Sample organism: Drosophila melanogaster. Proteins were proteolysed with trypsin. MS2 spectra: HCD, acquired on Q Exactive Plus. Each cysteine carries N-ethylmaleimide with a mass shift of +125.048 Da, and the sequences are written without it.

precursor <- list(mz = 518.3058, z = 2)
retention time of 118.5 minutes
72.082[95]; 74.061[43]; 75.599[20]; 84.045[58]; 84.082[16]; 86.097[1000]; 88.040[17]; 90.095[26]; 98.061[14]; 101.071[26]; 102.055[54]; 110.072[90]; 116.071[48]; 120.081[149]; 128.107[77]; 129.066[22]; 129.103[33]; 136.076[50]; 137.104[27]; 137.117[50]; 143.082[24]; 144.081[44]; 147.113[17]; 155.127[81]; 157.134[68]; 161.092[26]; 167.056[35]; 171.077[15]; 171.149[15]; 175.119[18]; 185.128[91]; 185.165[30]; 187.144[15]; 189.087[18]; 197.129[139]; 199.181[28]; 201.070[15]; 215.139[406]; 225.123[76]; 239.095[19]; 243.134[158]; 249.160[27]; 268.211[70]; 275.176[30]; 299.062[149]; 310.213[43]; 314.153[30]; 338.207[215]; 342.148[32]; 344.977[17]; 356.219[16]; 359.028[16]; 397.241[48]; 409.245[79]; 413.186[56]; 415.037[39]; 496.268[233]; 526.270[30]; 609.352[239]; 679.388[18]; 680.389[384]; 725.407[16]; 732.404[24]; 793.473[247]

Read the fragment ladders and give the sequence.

Precursor neutral mass is 1034.597 Da (m/z 518.3058, charge state 2+).

The y series is read from the C-terminus and starts from water plus a proton (19.018):
y1 155.127: +136.109 = K(+8.01)
y2 268.211: +113.084 = L/I
y3 496.268: +228.057 = C(+125.05)
y4 609.352: +113.084 = L/I
y5 680.389: +71.037 = A
y6 793.473: +113.084 = L/I
Final y -> MH+: 242.13 = a gap that may be E + L/I, or K + N (this step gives no order)

We read the b series from the N-terminus, starting from a proton (1.007):
b2 243.134: +242.127 = a gap that may be E + L/I, or K + N (this step gives no order)
b3 356.219: +113.085 = L/I

These singly charged ions give only part of the sequence: {242.127}LALCLK[Label:13C(6)15N(2)]. L = Leu or Ile.

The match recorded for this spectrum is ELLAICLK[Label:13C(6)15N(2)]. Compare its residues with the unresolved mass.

242.127 Da is EL, whose residues add up to 242.127.
Whole peptide: calculated 1034.593 Da, measured 1034.597.

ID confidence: near certain
Identified fragments: imm. L/I (86.097), a(2) (215.139), y(5) (680.389), y(6) (793.473), y(4) (609.352), y(3) (496.268), b(3)-H2O (338.207), b(2) (243.134), internal-LA (185.128), y(1) (155.127), b(4)-H2O (409.245), b(2)-H2O (225.123), y(2) (268.211), internal-LA-CO (157.134), imm. E-H2O (84.045), internal-AIC (413.186), a(1) (102.055), y(1)-H2O (137.117), y(6)++ (397.241), internal-IC (342.148), internal-LAIC (526.270), internal-IC-CO (314.153), b(3) (356.219)